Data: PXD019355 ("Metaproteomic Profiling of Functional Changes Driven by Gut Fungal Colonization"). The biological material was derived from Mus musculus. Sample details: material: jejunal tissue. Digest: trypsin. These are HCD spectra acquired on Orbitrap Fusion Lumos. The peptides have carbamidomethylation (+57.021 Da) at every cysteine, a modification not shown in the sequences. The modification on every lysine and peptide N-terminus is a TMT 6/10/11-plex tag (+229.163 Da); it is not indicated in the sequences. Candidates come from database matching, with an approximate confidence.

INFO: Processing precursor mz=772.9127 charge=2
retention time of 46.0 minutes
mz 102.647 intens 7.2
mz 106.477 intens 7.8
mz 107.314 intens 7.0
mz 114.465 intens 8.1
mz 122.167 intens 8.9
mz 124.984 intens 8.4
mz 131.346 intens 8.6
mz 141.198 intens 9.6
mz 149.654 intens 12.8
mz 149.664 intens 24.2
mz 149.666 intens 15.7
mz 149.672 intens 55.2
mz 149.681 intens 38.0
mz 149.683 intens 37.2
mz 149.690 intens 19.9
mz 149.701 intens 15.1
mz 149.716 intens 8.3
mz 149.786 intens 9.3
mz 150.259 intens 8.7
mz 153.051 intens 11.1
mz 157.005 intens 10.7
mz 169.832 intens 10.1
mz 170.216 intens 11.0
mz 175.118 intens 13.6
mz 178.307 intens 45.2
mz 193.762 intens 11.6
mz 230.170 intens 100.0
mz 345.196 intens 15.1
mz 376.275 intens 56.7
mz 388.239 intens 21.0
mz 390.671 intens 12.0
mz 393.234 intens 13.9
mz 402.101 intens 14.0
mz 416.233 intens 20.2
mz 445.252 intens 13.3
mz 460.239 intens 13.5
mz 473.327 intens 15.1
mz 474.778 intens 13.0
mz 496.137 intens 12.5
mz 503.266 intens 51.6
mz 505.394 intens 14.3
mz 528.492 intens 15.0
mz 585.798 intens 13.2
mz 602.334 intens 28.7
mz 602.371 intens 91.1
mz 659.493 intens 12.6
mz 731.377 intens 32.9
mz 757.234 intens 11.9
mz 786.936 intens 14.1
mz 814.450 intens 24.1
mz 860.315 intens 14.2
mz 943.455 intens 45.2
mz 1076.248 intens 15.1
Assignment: DASVEPDPEK (very high, 99%)
Monoisotopic mass: 1543.8135 Da
Mass error: -1.7 ppm
Matched intensity: 43%
Protein: NADH dehydrogenase [ubiquinone] 1 beta subcomplex subunit 7 (Ndufb7, Q9CR61)
Protein positions: 12-21
Species: Mus musculus
Measured neutral mass: 1543.811 Da
Specificity: one end was not made by the enzyme
Stretches of unproven order: P6-D7, P8-E9
Fragment matches: 230.17: cleaved tag; 345.20: b1; 376.28: y1; 388.24: a2; 416.23: b2; 503.27: b3; 602.33: b4; 602.37: y3; 731.38: b5; 814.45: y5; 943.46: b7